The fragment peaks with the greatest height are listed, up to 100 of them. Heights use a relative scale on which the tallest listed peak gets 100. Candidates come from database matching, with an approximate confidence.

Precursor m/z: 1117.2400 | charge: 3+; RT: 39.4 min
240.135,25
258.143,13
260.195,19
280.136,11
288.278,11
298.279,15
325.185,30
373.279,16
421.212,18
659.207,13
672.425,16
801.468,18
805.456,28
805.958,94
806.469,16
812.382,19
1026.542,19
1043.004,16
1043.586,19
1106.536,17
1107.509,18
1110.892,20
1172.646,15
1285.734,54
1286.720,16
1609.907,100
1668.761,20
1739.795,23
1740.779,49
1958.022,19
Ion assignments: b2-H2O (240.135) | b2 (258.143) | y2 (260.195) | int PNI (325.185) | y3 (373.279) | b3 (421.212) | y6 (672.425) | y7 (801.468) | y14 2+ (805.456) | y14 2+ isotope (805.958) | b10 (1106.536) | precursor-H2O 3+ (1110.892) | y10 (1172.646) | y11 (1285.734) | y14 (1609.907) | b16 (1668.761) | b17 (1739.795)
Match: EKYGKDATNVGDEGGFAPNILENKEGLELLK at M+1
Chance of being right: 90%
Lower-ranked matches: none close
Explained intensity: 69%; Taxon: Homo sapiens; Precursor neutral mass: 3348.698 Da (M+1 peak)

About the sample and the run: Organism of origin: Homo sapiens. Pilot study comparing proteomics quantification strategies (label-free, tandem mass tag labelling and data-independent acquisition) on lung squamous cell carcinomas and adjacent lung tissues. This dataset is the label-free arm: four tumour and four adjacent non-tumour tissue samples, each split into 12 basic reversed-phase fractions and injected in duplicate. Experimental condition: material: lung tissue; clinical group: lung squamous cell carcinoma tumor; method: label-free LC-MS/MS, Q Exactive, basic reversed-phase fractionation; fraction: bRPLC fraction 08. Proteolytic enzyme: trypsin. Fragmentation mode: HCD.